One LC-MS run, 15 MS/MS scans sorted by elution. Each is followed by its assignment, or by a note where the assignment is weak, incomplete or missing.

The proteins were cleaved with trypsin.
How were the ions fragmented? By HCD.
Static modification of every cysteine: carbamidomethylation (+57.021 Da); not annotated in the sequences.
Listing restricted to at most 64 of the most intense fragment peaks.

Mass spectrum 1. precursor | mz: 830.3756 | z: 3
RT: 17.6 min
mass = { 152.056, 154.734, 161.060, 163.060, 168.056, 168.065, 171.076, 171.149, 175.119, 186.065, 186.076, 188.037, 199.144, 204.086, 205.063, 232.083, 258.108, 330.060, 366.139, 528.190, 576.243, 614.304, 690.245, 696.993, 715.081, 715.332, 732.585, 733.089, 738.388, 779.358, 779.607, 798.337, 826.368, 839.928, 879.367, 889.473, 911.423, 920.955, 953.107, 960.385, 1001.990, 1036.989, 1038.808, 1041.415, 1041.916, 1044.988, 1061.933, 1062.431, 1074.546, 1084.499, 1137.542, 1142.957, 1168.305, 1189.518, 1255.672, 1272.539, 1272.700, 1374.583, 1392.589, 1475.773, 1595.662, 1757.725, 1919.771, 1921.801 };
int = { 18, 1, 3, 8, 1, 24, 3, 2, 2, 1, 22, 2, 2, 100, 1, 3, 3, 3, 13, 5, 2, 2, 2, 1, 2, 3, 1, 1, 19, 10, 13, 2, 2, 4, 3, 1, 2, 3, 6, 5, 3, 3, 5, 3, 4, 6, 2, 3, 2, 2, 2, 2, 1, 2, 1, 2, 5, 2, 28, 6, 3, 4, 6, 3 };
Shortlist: no confident match

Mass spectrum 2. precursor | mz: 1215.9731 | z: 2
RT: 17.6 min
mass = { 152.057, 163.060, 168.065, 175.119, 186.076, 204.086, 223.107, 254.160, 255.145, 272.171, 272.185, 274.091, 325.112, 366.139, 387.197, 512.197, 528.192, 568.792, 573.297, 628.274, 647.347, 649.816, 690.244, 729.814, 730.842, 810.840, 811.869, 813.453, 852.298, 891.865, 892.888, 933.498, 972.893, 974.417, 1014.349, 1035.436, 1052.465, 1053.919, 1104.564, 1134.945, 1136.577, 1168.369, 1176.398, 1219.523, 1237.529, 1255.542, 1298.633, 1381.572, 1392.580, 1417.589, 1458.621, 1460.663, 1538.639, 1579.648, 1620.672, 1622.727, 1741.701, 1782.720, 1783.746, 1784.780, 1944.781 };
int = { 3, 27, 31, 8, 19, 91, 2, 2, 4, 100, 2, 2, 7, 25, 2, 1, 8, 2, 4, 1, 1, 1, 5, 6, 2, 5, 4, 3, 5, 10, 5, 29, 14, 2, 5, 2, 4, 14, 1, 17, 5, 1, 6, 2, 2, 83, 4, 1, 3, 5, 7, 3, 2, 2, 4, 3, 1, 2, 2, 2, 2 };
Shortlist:
- SYNDSVDPR plus an N-glycan near 1378 Da; its composition is open, 90%
Identified fragments: 168.065 -> oxonium HexNAc-2H2O, 175.119 -> y1, 186.076 -> oxonium HexNAc-H2O, 204.086 -> oxonium HexNAc, 223.107 -> a2, 254.160 -> y2-H2O, 255.145 -> y2-NH3, 272.171 -> y2, 366.139 -> oxonium HexHexNAc, 387.197 -> y3, 528.192 -> oxonium Hex2HexNAc, 573.297 -> y5, 628.274 -> Y1++, 729.814 -> Y2++, 810.840 -> Y3++, 891.865 -> Y4++, 972.893 -> Y5++, 1052.465 -> Y0, 1255.542 -> Y1, 1458.621 -> Y2, 1620.672 -> Y3, 1782.720 -> Y4, 1944.781 -> Y5

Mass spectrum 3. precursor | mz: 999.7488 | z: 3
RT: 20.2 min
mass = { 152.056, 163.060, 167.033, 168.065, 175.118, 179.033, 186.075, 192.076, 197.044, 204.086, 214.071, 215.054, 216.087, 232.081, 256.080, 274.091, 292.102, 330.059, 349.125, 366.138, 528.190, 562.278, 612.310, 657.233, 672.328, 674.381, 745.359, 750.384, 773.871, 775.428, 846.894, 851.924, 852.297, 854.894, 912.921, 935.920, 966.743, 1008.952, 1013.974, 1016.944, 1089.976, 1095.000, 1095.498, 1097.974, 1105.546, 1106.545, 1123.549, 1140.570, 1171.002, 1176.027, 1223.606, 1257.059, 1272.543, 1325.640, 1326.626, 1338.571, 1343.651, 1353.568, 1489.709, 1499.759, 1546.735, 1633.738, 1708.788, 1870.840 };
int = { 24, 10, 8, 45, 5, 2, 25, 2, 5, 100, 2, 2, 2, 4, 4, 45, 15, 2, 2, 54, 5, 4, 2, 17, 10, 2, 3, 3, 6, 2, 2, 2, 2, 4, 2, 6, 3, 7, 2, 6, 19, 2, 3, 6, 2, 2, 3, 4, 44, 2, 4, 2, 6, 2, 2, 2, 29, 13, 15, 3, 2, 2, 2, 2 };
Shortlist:
- NN[Glycan:HexNAc3Hex5Fuc1NeuAc1]HTASILDR, 90%
Calculated mass: 2996.2239 Da
Identified fragments: 168.065 -> oxonium HexNAc-2H2O, 175.118 -> y1, 186.075 -> oxonium HexNAc-H2O, 204.086 -> oxonium HexNAc, 274.091 -> oxonium NeuAc-H2O, 292.102 -> oxonium NeuAc, 349.125 -> b3-NH3, 366.138 -> oxonium HexHexNAc, 528.190 -> oxonium Hex2HexNAc, 657.233 -> oxonium HexHexNAcNeuAc, 672.328 -> Y1++, 674.381 -> y6, 745.359 -> Y1+Fuc++, 773.871 -> Y2++, 775.428 -> y7, 846.894 -> Y2+Fuc++, 854.894 -> Y3++, 935.920 -> Y4++, 1016.944 -> Y5++, 1140.570 -> Y0, 1343.651 -> Y1, 1489.709 -> Y1+Fuc, 1546.735 -> Y2, 1708.788 -> Y3, 1870.840 -> Y4

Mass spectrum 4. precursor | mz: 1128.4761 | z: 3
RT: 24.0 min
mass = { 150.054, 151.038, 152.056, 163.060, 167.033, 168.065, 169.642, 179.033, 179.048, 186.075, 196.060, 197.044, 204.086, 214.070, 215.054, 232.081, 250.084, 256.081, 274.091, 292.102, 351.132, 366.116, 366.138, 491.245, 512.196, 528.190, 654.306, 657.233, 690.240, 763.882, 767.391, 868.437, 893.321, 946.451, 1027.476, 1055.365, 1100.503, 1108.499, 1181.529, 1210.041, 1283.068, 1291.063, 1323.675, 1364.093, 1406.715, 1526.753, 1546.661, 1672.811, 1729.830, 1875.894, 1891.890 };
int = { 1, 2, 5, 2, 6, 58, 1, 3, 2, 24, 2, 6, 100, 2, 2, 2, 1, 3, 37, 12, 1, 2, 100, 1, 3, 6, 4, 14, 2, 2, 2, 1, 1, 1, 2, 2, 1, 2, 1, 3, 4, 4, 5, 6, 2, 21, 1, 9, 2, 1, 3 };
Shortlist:
- IVN[Glycan:HexNAc4Hex5Fuc1NeuAc1]ETLYENTK, 90%
Calculated mass: 3382.4067 Da
Identified fragments: 168.065 -> oxonium HexNAc-2H2O, 186.075 -> oxonium HexNAc-H2O, 204.086 -> oxonium HexNAc, 274.091 -> oxonium NeuAc-H2O, 292.102 -> oxonium NeuAc, 366.138 -> oxonium HexHexNAc, 491.245 -> y4, 512.196 -> oxonium HexHexNAcFuc, 528.190 -> oxonium Hex2HexNAc, 654.306 -> y5, 657.233 -> oxonium HexHexNAcNeuAc, 763.882 -> Y1++, 767.391 -> y6, 868.437 -> y7, 946.451 -> Y3++, 1027.476 -> Y4++, 1108.499 -> Y5++, 1323.675 -> Y0, 1526.753 -> Y1, 1672.811 -> Y1+Fuc, 1729.830 -> Y2, 1875.894 -> Y2+Fuc, 1891.890 -> Y3

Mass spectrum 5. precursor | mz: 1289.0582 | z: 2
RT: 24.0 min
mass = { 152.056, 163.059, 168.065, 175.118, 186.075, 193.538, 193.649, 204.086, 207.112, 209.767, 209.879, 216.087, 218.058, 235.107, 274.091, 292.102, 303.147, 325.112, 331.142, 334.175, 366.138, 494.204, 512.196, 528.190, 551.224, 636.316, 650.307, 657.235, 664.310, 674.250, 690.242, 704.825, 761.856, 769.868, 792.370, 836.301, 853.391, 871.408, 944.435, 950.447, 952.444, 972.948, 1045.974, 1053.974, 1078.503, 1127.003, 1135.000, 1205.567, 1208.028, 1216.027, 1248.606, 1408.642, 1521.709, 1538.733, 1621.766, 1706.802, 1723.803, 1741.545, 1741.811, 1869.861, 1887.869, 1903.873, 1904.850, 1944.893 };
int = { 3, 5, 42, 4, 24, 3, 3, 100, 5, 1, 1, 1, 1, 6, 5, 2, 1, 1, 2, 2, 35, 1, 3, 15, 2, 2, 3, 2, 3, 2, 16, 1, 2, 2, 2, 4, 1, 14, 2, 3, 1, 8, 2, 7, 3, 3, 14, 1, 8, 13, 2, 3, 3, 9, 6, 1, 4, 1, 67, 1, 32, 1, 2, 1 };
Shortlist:
- AYVCGIQNSVSANR plus an N-glycan near 1038 Da; its composition is open, 90%
Identified fragments: 168.065 -> oxonium HexNAc-2H2O, 175.118 -> y1, 186.075 -> oxonium HexNAc-H2O, 204.086 -> oxonium HexNAc, 207.112 -> a2, 218.058 -> internal-CG, 235.107 -> b2, 331.142 -> internal-CGI, 334.175 -> b3, 366.138 -> oxonium HexHexNAc, 494.204 -> b4, 512.196 -> oxonium HexHexNAcFuc, 528.190 -> oxonium Hex2HexNAc, 551.224 -> b5, 636.316 -> a6, 664.310 -> b6, 769.868 -> Y0++, 792.370 -> b7, 871.408 -> Y1++, 944.435 -> Y1+Fuc++, 972.948 -> Y2++, 1045.974 -> Y2+Fuc++, 1053.974 -> Y3++, 1135.000 -> Y4++, 1205.567 -> y11, 1216.027 -> Y5++, 1538.733 -> Y0, 1741.811 -> Y1, 1887.869 -> Y1+Fuc, 1944.893 -> Y2

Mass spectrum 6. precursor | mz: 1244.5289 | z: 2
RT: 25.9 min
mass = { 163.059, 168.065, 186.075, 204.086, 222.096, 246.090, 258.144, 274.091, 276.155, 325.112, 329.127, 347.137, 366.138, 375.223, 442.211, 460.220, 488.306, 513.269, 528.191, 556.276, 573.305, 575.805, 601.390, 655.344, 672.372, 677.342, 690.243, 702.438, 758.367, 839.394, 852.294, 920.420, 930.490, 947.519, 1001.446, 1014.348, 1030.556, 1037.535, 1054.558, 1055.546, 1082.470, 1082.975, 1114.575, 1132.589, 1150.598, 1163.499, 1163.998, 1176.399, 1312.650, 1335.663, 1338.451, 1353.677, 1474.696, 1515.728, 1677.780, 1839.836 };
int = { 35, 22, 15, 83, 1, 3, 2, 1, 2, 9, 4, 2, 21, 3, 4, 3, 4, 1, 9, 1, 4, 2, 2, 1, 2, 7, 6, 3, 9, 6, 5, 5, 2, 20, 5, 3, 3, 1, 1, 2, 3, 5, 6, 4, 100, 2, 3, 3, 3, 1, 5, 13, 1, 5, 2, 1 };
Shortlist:
- N[Glycan:HexNAc2Hex7]MTLLVEK, 90%
Calculated mass: 2487.0443 Da
Identified fragments: 168.065 -> oxonium HexNAc-2H2O, 186.075 -> oxonium HexNAc-H2O, 204.086 -> oxonium HexNAc, 246.090 -> b2, 258.144 -> y2-H2O, 276.155 -> y2, 329.127 -> b3-H2O, 347.137 -> b3, 366.138 -> oxonium HexHexNAc, 375.223 -> y3, 442.211 -> b4-H2O, 460.220 -> b4, 488.306 -> y4, 528.191 -> oxonium Hex2HexNAc, 556.276 -> b5-NH3, 573.305 -> b5, 575.805 -> Y1++, 601.390 -> y5, 655.344 -> b6-NH3, 672.372 -> b6, 677.342 -> Y2++, 702.438 -> y6, 758.367 -> Y3++, 839.394 -> Y4++, 920.420 -> Y5++, 947.519 -> Y0, 1150.598 -> Y1, 1353.677 -> Y2, 1515.728 -> Y3, 1677.780 -> Y4, 1839.836 -> Y5

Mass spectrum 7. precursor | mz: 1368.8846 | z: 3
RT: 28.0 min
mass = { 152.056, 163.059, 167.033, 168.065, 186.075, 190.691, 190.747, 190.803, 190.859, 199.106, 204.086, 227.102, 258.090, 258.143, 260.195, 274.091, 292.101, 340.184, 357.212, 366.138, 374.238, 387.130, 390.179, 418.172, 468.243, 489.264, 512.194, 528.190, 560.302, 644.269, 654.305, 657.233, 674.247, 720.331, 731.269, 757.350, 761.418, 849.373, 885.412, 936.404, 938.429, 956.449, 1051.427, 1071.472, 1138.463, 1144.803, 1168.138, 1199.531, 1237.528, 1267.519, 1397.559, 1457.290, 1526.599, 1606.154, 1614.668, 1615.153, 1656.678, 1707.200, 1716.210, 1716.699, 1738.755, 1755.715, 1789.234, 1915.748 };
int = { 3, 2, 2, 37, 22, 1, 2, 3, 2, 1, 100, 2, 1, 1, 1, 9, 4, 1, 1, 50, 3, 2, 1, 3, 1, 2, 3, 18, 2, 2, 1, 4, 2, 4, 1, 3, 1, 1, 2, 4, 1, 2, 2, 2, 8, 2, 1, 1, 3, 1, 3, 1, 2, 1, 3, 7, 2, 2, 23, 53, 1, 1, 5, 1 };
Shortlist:
- TGVCPELQADQNCTQECVSDSECADNLK carrying about 876 Da of N-glycan of unsettled composition, 90%
Identified fragments: 168.065 -> oxonium HexNAc-2H2O, 186.075 -> oxonium HexNAc-H2O, 199.106 -> internal-PE-CO, 204.086 -> oxonium HexNAc, 227.102 -> internal-PE, 258.090 -> internal-CP, 258.143 -> b3, 260.195 -> y2, 340.184 -> internal-PEL, 357.212 -> y3-NH3, 366.138 -> oxonium HexHexNAc, 374.238 -> y3, 387.130 -> internal-CPE, 390.179 -> a4, 418.172 -> b4, 468.243 -> internal-PELQ, 489.264 -> y4, 512.194 -> oxonium HexHexNAcFuc, 528.190 -> oxonium Hex2HexNAc, 560.302 -> y5, 644.269 -> b6, 654.305 -> internal-PELQAD, 720.331 -> y6, 757.350 -> b7, 849.373 -> y7, 885.412 -> b8, 936.404 -> y8, 938.429 -> b9-H2O, 956.449 -> b9, 1051.427 -> y9, 1071.472 -> b10, 1138.463 -> y10, 1199.531 -> b11, 1237.528 -> y11, 1397.559 -> y12, 1526.599 -> y13, 1614.668 -> Y0++, 1755.715 -> y15, 1789.234 -> Y1+Fuc++, 1915.748 -> y16

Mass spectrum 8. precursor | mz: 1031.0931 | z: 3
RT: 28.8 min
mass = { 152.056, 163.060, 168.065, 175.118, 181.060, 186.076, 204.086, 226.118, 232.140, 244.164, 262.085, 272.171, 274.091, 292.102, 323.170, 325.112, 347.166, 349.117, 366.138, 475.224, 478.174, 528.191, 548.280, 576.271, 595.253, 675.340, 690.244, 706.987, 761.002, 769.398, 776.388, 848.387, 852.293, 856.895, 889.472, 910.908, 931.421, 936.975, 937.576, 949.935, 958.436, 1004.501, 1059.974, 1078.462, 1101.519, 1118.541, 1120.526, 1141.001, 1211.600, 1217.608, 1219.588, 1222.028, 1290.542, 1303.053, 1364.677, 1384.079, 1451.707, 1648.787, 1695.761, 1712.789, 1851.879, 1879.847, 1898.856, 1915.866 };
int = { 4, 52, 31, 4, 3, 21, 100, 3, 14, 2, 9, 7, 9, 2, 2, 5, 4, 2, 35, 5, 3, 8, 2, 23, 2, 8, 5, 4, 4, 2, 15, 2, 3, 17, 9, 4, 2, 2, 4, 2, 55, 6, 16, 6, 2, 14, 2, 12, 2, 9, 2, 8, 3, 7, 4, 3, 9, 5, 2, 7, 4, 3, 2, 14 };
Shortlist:
- NM[Oxidation]SFVNDLTVTQDGR carrying about 1378 Da of N-glycan of unsettled composition, 90%
Identified fragments: 168.065 -> oxonium HexNAc-2H2O, 175.118 -> y1, 186.076 -> oxonium HexNAc-H2O, 204.086 -> oxonium HexNAc, 232.140 -> y2, 262.085 -> b2, 347.166 -> y3, 349.117 -> b3, 366.138 -> oxonium HexHexNAc, 475.224 -> y4, 478.174 -> b4-H2O, 528.191 -> oxonium Hex2HexNAc, 576.271 -> y5, 595.253 -> b5, 675.340 -> y6, 706.987 -> Y2+++, 761.002 -> Y3+++, 776.388 -> y7, 856.895 -> Y0++, 889.472 -> y8, 958.436 -> Y1++, 1004.501 -> y9, 1059.974 -> Y2++, 1101.519 -> y10-NH3, 1118.541 -> y10, 1141.001 -> Y3++, 1217.608 -> y11, 1222.028 -> Y4++, 1303.053 -> Y5++, 1364.677 -> y12, 1451.707 -> y13, 1712.789 -> Y0, 1915.866 -> Y1

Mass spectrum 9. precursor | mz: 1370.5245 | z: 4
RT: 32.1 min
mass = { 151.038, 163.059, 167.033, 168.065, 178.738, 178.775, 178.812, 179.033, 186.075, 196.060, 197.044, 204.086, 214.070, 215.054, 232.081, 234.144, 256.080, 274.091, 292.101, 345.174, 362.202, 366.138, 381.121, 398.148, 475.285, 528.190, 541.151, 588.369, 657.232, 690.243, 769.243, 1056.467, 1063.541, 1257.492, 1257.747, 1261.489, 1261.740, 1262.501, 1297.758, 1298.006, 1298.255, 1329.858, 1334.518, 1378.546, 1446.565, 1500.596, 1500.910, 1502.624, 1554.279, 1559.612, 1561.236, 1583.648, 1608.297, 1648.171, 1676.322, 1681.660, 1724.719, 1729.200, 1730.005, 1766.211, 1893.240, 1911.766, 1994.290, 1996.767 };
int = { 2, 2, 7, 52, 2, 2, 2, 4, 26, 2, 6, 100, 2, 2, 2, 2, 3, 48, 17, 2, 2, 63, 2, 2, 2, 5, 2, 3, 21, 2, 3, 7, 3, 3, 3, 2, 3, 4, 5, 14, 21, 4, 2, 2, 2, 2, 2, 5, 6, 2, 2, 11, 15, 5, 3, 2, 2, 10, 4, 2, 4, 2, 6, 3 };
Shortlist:
- YGCCPMPN[Glycan:HexNAc3Hex4Fuc1NeuAc1]ATCCSDHLHCCPQDTVCDLIQSK, 90%
Calculated mass: 5478.0822 Da
Identified fragments: 168.065 -> oxonium HexNAc-2H2O, 186.075 -> oxonium HexNAc-H2O, 204.086 -> oxonium HexNAc, 234.144 -> y2, 274.091 -> oxonium NeuAc-H2O, 292.101 -> oxonium NeuAc, 345.174 -> y3-NH3, 362.202 -> y3, 366.138 -> oxonium HexHexNAc, 381.121 -> b3, 475.285 -> y4, 528.190 -> oxonium Hex2HexNAc, 541.151 -> b4, 588.369 -> y5, 657.232 -> oxonium HexHexNAcNeuAc, 769.243 -> b6, 1063.541 -> y9, 1329.858 -> Y1+++, 1378.546 -> Y1+Fuc+++, 1559.612 -> Y5+++, 1994.290 -> Y1++

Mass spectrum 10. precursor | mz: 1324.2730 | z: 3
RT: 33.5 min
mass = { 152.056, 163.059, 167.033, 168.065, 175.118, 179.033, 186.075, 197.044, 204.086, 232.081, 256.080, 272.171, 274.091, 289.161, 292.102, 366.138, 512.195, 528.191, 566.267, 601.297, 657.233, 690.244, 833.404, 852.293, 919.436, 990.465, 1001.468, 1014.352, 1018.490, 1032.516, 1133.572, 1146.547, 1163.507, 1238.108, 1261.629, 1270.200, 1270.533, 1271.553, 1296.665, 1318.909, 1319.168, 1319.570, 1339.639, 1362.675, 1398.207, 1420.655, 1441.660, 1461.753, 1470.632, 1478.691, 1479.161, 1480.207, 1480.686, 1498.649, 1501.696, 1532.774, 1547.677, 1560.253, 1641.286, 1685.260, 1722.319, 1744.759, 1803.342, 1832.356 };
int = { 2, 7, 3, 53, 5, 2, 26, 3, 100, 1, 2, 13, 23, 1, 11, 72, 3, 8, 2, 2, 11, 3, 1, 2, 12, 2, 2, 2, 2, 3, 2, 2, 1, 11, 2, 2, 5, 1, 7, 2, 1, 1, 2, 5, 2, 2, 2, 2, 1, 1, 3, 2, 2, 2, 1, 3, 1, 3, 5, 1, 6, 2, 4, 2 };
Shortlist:
- VNLTTNTIAVTQTLPNAAYNNR carrying about 1582 Da of N-glycan of unsettled composition, 90%
Identified fragments: 168.065 -> oxonium HexNAc-2H2O, 175.118 -> y1, 186.075 -> oxonium HexNAc-H2O, 204.086 -> oxonium HexNAc, 289.161 -> y2, 366.138 -> oxonium HexHexNAc, 528.191 -> oxonium Hex2HexNAc, 566.267 -> y4, 919.436 -> y8, 1032.516 -> y9, 1133.572 -> y10, 1261.629 -> y11, 1296.665 -> Y1++, 1362.675 -> y12, 1398.207 -> Y2++, 1461.753 -> y13, 1532.774 -> y14, 1560.253 -> Y4++, 1641.286 -> Y5++

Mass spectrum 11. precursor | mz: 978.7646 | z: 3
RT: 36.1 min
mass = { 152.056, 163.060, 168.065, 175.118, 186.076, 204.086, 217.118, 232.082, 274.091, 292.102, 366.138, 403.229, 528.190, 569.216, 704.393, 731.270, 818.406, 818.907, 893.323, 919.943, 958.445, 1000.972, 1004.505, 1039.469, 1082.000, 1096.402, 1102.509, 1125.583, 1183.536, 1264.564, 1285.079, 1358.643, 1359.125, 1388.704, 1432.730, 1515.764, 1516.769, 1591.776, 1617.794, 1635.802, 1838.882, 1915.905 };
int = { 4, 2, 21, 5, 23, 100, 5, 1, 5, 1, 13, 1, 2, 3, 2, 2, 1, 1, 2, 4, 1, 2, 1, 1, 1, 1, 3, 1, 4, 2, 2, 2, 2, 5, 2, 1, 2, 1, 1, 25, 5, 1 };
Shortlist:
- DTGELNVTSILDR, glycosylated (about 1502 Da of glycan, composition uncertain), 90%
Identified fragments: 168.065 -> oxonium HexNAc-2H2O, 175.118 -> y1, 186.076 -> oxonium HexNAc-H2O, 204.086 -> oxonium HexNAc, 366.138 -> oxonium HexHexNAc, 403.229 -> y3, 528.190 -> oxonium Hex2HexNAc, 704.393 -> y6, 818.406 -> Y1++, 818.907 -> Y1++ isotope, 919.943 -> Y2++, 1000.972 -> Y3++, 1082.000 -> Y4++, 1125.583 -> b11-H2O, 1432.730 -> Y0, 1635.802 -> Y1, 1838.882 -> Y2

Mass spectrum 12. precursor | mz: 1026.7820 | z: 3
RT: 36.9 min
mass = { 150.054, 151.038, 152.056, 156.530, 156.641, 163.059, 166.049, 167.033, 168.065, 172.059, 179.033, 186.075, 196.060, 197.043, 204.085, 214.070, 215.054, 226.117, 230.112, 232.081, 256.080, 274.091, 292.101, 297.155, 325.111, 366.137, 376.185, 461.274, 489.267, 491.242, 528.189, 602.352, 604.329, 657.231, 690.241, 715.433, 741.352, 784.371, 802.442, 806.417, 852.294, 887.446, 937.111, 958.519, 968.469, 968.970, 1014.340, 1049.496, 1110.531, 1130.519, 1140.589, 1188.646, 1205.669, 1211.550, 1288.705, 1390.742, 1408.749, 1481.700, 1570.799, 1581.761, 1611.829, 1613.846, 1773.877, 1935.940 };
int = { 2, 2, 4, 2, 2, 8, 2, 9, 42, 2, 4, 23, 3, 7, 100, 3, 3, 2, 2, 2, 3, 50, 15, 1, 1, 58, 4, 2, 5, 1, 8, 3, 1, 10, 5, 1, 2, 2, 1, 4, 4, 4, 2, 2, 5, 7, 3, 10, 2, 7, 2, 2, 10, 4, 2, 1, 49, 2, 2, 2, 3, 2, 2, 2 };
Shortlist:
- LDFIILN[Glycan:HexNAc3Hex6NeuAc1]ETK, 90%
Calculated mass: 3077.3208 Da
Identified fragments: 168.065 -> oxonium HexNAc-2H2O, 186.075 -> oxonium HexNAc-H2O, 204.085 -> oxonium HexNAc, 274.091 -> oxonium NeuAc-H2O, 292.101 -> oxonium NeuAc, 366.137 -> oxonium HexHexNAc, 376.185 -> b3, 461.274 -> a4, 489.267 -> b4, 491.242 -> y4, 528.189 -> oxonium Hex2HexNAc, 602.352 -> b5, 604.329 -> y5, 657.231 -> oxonium HexHexNAcNeuAc, 715.433 -> b6, 806.417 -> Y2++, 887.446 -> Y3++, 958.519 -> b8, 968.469 -> Y4++, 968.970 -> Y4++ isotope, 1049.496 -> Y5++, 1205.669 -> Y0, 1408.749 -> Y1, 1611.829 -> Y2, 1773.877 -> Y3, 1935.940 -> Y4

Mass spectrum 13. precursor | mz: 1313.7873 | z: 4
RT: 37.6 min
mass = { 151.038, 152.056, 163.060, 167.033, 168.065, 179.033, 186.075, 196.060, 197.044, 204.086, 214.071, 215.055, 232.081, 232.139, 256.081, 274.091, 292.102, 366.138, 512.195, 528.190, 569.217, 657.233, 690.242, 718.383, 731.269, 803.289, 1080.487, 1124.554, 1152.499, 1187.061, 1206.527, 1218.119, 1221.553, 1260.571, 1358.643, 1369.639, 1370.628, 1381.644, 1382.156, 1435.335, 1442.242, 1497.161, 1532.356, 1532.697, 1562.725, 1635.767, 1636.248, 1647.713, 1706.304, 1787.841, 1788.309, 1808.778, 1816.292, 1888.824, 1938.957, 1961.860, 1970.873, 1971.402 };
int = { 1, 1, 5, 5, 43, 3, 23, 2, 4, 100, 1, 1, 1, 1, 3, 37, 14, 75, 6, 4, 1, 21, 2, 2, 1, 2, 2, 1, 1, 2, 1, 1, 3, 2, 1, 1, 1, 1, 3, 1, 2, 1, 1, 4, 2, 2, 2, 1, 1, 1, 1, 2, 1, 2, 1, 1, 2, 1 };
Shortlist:
- ITPNNN[Glycan:HexNAc6Hex7Fuc1NeuAc2]GTYACFVSNLATGR with an M+1 precursor, 90%
Calculated mass: 5250.1221 Da
Identified fragments: 168.065 -> oxonium HexNAc-2H2O, 186.075 -> oxonium HexNAc-H2O, 204.086 -> oxonium HexNAc, 232.139 -> y2, 274.091 -> oxonium NeuAc-H2O, 292.102 -> oxonium NeuAc, 366.138 -> oxonium HexHexNAc, 512.195 -> oxonium HexHexNAcFuc, 528.190 -> oxonium Hex2HexNAc, 657.233 -> oxonium HexHexNAcNeuAc, 718.383 -> y7, 1124.554 -> y10, 1187.061 -> Y1++, 1206.527 -> b11, 1358.643 -> y12, 1369.639 -> Y3++

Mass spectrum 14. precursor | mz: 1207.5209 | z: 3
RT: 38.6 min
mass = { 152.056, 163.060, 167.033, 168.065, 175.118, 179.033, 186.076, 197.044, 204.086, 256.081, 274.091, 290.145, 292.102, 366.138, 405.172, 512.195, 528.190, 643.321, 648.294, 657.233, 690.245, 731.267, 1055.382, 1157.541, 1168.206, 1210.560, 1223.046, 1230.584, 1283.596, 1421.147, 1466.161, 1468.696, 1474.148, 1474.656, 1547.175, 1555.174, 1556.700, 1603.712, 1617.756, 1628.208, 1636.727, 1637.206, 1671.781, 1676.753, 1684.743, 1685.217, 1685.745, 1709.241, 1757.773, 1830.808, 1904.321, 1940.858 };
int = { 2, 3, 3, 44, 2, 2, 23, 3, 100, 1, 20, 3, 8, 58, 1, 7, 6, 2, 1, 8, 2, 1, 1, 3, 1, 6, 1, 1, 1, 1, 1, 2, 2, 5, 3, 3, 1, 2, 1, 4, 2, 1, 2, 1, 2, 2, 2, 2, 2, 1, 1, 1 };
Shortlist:
- SLGSGGSVSQLFSNFTGSVDDR with an N-glycan of about 1404 Da, composition not settled, 90%
Identified fragments: 168.065 -> oxonium HexNAc-2H2O, 175.118 -> y1, 186.076 -> oxonium HexNAc-H2O, 204.086 -> oxonium HexNAc, 290.145 -> y2, 366.138 -> oxonium HexHexNAc, 405.172 -> y3, 512.195 -> oxonium HexHexNAcFuc, 528.190 -> oxonium Hex2HexNAc, 648.294 -> y6, 1210.560 -> Y1++, 1283.596 -> Y1+Fuc++, 1468.696 -> b15, 1474.148 -> Y4++, 1474.656 -> Y4++ isotope, 1555.174 -> Y5++, 1671.781 -> y15

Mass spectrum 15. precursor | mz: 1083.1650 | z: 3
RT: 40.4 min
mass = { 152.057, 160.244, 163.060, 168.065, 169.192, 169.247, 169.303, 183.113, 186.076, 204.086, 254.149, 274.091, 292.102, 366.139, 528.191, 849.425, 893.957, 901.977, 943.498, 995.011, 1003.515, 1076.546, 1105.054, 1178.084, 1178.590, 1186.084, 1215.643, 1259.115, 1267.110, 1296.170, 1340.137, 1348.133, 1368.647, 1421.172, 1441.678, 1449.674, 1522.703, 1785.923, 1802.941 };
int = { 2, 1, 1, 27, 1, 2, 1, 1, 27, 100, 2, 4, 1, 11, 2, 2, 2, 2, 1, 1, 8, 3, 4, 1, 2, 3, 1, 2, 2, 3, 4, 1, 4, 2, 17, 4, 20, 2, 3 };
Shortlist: none found